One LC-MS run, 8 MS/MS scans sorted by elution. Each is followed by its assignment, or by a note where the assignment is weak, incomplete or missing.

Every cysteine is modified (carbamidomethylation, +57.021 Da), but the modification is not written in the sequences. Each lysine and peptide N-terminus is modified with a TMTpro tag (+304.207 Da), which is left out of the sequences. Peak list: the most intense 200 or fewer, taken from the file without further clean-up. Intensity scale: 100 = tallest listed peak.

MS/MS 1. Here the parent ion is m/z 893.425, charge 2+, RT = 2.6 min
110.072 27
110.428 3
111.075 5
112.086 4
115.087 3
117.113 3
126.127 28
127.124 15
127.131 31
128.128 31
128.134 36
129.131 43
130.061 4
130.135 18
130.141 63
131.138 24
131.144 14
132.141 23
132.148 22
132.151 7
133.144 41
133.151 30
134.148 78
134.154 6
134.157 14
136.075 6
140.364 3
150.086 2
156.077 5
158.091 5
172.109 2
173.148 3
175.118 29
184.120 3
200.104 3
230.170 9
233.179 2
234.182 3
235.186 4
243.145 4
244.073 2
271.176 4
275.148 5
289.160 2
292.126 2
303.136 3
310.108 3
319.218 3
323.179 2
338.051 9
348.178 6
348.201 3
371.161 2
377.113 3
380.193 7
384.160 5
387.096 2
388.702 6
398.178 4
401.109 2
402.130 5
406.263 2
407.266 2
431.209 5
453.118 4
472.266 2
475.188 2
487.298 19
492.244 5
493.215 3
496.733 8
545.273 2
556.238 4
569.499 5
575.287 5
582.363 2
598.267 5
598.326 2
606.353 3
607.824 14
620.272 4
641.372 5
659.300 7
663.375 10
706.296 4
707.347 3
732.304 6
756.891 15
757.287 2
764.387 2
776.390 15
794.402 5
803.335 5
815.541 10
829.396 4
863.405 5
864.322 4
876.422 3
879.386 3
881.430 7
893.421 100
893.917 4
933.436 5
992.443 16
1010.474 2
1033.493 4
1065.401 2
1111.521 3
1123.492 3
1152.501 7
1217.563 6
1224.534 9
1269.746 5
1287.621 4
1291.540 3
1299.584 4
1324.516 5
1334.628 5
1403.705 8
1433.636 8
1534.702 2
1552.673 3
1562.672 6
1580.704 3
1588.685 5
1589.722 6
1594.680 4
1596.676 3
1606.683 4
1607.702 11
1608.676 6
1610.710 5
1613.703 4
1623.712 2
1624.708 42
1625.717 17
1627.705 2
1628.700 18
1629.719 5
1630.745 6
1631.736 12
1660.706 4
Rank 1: EQTMSECEAGALR
Reliability: confident, 99%
Peak assignments:
- 112.09: imm. R-NH3
- 126.13: reporter ion
- 127.12: reporter ion
- 127.13: reporter ion
- 128.13: reporter ion
- 128.13: reporter ion
- 129.13: reporter ion
- 130.14: reporter ion
- 130.14: reporter ion
- 131.14: reporter ion
- 131.14: reporter ion
- 132.14: reporter ion
- 132.15: reporter ion
- 132.15: reporter ion
- 133.14: reporter ion
- 133.15: reporter ion
- 134.15: reporter ion
- 134.15: reporter ion
- 134.16: reporter ion
- 158.09: y1-NH3
- 175.12: y1
- 200.10: internal AGA
- 271.18: y2-NH3
- 377.11: internal SEC
- 406.26: a1
- 487.30: y5
- 496.73: y9²⁺
- 598.33: y6-H2O
- 663.38: b3
- 776.39: b4-H2O
- 794.40: b4
- 881.43: b5
- 893.42: precursor²⁺
- 893.92: precursor²⁺ 13C
- 992.44: y9
- 1010.47: b6
- 1123.49: y10
- 1152.50: b7-H2O
- 1224.53: y11
- 1594.68: b12-NH3

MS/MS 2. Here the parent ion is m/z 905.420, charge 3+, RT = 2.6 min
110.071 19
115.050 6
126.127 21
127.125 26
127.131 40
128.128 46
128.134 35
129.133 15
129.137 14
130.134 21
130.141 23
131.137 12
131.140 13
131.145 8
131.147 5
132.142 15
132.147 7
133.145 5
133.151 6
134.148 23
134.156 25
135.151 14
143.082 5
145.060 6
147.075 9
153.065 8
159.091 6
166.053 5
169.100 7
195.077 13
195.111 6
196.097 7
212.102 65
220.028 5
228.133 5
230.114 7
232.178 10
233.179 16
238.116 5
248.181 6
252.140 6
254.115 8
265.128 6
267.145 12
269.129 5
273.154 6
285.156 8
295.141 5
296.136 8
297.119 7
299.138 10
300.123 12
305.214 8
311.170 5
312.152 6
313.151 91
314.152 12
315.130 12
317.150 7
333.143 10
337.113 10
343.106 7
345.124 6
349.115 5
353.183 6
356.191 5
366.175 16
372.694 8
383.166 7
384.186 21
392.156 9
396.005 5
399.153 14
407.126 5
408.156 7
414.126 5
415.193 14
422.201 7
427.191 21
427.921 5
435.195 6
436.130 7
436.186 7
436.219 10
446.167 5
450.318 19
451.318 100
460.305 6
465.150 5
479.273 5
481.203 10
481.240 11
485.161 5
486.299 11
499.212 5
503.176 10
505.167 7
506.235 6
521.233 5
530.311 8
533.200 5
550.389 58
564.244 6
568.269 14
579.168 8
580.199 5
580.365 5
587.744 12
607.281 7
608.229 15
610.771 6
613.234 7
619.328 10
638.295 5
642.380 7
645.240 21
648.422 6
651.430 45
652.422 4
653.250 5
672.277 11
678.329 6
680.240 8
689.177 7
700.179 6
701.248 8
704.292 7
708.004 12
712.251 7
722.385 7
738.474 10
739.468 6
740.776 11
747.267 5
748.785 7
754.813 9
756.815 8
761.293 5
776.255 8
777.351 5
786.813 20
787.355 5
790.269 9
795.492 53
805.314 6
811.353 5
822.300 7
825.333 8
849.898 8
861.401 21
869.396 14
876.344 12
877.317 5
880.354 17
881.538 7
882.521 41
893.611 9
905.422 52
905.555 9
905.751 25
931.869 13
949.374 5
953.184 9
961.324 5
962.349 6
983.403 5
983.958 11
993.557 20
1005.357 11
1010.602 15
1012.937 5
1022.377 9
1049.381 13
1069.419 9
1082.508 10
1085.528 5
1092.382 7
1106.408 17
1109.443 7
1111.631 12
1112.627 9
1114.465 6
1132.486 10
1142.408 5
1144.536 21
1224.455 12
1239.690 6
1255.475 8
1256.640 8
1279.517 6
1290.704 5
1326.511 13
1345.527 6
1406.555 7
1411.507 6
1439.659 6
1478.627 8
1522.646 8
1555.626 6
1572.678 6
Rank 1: not identified

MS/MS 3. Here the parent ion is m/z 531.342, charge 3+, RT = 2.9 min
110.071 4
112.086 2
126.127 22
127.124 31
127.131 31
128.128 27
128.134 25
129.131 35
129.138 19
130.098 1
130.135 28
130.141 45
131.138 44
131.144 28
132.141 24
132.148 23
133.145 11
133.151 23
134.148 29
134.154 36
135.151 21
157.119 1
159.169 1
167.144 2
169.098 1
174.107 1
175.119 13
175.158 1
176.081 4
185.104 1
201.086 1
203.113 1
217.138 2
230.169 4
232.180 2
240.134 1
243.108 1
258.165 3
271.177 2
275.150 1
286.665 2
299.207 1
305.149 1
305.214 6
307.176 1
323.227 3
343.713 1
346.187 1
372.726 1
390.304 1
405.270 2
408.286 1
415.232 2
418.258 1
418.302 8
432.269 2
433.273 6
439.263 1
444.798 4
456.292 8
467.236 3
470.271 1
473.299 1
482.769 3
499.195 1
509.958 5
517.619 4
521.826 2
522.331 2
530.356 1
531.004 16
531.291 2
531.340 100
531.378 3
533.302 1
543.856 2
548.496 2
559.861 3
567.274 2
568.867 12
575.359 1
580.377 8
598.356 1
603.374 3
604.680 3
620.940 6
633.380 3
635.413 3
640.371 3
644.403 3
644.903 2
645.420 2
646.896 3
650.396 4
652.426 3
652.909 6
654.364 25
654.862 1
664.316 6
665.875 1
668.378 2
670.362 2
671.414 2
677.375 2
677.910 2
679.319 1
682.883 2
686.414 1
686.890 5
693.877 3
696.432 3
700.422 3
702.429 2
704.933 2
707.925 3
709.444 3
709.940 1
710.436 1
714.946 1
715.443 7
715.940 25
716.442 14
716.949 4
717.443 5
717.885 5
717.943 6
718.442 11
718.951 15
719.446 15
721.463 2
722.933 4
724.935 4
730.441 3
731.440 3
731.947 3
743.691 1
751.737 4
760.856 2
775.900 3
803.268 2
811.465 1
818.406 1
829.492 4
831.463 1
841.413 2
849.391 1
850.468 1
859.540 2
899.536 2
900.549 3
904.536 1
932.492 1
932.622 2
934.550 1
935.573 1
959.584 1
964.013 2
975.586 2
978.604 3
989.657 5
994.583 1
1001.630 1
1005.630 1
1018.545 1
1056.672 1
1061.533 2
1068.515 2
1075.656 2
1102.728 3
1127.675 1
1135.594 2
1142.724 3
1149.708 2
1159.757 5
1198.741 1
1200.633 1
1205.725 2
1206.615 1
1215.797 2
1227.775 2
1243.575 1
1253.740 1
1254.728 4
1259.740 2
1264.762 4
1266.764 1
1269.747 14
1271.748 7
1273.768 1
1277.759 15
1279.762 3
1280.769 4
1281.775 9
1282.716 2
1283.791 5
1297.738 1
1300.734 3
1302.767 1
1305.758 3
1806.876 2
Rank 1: unidentified

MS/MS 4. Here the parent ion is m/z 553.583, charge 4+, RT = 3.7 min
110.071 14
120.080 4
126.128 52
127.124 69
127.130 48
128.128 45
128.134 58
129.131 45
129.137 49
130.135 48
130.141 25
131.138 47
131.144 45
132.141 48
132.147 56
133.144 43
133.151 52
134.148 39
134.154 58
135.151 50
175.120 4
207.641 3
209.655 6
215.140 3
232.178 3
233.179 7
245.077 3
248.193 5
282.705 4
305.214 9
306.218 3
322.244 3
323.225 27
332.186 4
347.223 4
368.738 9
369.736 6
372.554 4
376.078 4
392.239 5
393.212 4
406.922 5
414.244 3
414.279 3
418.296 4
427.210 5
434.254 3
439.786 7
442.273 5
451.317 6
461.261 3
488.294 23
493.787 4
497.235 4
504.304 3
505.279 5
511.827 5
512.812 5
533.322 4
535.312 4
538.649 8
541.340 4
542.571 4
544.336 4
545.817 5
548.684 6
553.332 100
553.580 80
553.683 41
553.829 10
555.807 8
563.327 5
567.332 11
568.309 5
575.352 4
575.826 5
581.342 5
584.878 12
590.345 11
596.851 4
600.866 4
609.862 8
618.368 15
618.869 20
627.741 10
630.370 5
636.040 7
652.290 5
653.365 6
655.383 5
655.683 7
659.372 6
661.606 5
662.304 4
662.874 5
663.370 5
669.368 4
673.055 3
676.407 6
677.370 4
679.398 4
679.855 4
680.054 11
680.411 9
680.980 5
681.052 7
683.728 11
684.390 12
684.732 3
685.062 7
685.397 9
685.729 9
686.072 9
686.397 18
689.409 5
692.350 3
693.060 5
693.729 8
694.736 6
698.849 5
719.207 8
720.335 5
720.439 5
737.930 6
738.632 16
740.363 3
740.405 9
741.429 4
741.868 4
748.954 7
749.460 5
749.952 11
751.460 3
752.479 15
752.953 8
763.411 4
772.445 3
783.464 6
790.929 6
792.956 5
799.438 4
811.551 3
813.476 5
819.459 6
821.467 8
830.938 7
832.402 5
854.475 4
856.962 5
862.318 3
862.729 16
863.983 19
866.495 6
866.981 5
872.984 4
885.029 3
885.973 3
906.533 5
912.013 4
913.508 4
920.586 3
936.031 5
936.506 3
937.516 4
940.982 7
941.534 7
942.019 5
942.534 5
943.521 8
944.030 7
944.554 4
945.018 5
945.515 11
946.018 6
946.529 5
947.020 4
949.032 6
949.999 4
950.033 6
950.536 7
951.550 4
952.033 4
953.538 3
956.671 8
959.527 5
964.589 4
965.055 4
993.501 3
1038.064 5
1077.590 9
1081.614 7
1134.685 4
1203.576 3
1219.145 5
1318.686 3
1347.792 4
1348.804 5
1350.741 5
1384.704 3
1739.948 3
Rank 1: no reliable match

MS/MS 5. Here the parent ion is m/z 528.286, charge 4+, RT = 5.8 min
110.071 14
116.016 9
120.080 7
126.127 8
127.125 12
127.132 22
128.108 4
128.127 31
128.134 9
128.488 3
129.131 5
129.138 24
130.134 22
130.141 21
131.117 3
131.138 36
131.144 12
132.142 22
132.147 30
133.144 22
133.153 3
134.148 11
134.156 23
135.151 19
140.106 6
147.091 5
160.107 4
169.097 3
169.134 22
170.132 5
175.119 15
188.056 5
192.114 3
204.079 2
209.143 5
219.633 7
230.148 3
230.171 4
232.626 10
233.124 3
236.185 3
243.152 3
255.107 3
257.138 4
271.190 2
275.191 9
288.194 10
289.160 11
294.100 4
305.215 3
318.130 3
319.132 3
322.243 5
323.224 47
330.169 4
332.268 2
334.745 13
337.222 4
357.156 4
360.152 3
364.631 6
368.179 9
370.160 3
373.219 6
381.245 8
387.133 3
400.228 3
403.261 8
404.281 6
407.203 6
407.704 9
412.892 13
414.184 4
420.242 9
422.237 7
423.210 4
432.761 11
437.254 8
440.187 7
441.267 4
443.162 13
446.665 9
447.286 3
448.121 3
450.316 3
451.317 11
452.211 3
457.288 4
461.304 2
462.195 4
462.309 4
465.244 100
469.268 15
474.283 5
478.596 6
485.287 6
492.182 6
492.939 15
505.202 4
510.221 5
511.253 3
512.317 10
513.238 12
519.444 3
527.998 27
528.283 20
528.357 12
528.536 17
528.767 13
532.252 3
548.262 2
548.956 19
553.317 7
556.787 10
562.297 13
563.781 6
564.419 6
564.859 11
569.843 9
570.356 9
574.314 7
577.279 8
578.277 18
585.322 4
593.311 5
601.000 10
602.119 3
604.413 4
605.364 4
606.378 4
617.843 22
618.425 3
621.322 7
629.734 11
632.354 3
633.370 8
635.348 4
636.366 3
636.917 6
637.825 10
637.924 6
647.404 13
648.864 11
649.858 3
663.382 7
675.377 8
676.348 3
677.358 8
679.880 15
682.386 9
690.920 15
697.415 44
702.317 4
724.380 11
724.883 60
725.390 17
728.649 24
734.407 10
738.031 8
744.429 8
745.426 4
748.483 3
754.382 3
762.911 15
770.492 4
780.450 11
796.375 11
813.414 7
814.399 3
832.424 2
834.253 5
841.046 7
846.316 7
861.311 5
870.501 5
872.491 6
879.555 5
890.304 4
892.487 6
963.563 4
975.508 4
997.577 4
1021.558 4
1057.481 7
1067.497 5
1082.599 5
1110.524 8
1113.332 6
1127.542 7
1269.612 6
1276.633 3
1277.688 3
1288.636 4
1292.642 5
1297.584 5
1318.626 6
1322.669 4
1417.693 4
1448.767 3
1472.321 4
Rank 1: no confident match

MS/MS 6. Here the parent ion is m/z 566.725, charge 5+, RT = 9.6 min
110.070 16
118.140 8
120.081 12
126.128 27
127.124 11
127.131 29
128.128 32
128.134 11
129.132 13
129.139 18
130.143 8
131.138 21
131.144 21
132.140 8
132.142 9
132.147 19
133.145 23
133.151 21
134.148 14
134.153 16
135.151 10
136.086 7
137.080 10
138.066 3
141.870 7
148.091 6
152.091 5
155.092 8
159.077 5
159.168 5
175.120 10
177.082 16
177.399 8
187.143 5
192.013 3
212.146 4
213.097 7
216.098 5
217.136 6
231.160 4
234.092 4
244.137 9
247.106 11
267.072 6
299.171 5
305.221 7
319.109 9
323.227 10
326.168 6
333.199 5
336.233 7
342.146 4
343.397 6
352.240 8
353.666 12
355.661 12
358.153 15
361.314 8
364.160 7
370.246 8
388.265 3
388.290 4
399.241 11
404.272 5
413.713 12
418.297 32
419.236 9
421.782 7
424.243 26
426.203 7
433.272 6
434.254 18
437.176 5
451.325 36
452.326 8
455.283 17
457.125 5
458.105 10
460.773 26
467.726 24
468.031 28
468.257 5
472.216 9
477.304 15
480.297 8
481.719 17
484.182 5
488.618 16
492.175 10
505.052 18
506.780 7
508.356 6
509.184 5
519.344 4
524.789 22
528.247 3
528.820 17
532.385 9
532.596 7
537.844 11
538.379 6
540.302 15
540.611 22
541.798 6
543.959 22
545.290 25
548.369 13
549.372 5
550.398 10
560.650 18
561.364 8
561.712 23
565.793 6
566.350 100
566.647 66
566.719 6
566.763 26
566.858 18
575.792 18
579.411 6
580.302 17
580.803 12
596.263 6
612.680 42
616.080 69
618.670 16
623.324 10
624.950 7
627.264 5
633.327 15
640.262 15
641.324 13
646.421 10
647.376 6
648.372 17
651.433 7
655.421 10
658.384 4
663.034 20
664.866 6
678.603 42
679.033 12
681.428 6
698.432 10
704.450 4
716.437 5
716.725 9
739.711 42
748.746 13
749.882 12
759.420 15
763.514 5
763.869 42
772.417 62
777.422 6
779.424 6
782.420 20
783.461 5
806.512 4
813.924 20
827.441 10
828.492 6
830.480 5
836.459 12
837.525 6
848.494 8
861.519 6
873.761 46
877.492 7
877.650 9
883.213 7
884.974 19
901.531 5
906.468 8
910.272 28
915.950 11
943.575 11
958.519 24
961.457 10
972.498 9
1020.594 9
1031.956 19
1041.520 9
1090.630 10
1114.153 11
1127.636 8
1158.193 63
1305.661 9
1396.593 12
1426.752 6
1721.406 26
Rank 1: no peptide assigned

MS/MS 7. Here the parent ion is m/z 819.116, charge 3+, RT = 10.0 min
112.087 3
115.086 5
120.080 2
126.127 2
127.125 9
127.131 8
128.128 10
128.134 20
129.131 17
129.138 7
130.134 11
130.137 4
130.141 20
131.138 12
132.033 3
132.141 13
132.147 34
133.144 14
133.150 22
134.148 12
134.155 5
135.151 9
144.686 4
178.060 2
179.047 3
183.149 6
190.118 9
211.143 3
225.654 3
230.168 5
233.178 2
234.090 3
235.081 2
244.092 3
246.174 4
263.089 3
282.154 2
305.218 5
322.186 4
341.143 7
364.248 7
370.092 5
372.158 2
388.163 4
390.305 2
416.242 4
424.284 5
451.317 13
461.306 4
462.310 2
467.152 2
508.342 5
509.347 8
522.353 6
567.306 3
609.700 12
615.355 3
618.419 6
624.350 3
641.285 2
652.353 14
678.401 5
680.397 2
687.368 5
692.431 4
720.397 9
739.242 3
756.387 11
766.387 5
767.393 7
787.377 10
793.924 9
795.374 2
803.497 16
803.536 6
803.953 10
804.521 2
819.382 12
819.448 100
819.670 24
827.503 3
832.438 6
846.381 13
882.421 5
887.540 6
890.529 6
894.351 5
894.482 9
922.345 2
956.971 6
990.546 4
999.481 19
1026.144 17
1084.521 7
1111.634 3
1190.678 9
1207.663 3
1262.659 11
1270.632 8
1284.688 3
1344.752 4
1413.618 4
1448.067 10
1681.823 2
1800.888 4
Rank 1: no confident match

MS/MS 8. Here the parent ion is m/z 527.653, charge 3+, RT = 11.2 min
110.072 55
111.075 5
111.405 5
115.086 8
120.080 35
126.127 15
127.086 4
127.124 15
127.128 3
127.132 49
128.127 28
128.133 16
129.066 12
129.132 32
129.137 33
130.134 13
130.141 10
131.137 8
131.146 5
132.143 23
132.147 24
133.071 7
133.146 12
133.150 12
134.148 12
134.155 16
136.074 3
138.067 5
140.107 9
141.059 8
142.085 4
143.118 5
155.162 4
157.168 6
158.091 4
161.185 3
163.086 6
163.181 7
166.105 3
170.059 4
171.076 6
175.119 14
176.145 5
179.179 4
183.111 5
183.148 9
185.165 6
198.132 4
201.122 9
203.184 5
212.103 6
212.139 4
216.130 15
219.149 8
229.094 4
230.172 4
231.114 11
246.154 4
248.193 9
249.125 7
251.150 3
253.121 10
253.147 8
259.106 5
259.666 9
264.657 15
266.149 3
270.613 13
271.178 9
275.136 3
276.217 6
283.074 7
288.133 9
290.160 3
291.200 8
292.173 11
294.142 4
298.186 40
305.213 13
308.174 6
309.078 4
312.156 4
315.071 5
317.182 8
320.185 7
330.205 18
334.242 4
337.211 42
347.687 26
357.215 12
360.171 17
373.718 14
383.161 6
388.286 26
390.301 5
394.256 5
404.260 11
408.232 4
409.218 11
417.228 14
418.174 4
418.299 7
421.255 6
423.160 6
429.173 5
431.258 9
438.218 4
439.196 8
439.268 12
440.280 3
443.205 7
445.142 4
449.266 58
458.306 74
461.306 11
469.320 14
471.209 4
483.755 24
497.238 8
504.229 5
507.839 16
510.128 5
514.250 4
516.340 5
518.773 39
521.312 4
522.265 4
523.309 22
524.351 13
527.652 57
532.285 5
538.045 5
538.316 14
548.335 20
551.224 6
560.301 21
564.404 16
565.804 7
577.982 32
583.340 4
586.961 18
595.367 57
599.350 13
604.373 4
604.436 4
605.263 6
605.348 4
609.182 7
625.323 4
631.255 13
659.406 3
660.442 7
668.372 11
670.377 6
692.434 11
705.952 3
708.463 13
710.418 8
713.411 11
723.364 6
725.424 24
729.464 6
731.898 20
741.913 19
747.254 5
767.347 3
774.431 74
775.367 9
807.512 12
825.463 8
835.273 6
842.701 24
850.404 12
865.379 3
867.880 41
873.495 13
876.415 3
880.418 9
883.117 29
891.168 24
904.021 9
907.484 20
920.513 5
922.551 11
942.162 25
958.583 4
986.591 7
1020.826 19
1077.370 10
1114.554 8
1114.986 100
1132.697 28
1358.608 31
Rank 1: GSPIDVLHGLIR
Reliability: confident, 99%
Peak assignments:
- 110.07: imm. H
- 111.08: imm. H 13C
- 126.13: reporter ion
- 127.12: reporter ion
- 127.13: reporter ion
- 127.13: reporter ion
- 128.13: reporter ion
- 128.13: reporter ion
- 129.13: reporter ion
- 129.14: reporter ion
- 130.13: reporter ion
- 130.14: reporter ion
- 131.14: reporter ion
- 131.15: reporter ion
- 132.14: reporter ion
- 132.15: reporter ion
- 133.15: reporter ion
- 133.15: reporter ion
- 134.15: reporter ion
- 134.16: reporter ion
- 158.09: y1-NH3
- 175.12: y1
- 271.18: y2-NH3
- 298.19: y5²⁺
- 305.21: whole tag
- 308.17: internal LHG
- 334.24: a1
- 404.26: y7²⁺
- 421.26: internal LHGL
- 431.26: b2-H2O
- 449.27: b2
- 458.31: y4
- 527.65: precursor³⁺
- 595.37: y5
- 659.41: b4
- 708.46: y6
- 774.43: b5
- 807.51: y7
- 873.50: b6
- 922.55: y8
- 958.58: a7
- 986.59: b7
- 1132.70: y10

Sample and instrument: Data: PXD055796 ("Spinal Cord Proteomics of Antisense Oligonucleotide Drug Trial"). The material is from Homo sapiens. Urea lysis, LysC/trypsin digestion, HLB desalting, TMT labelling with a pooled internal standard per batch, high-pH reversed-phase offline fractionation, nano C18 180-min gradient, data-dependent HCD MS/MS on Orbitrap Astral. Conditions of this sample: run type: fraction series; material: spinal cord tissue; extract: high-pH reversed-phase peptide fraction; fraction: 28. enzyme=trypsin. Fragment spectra were generated by HCD and measured on Orbitrap Astral.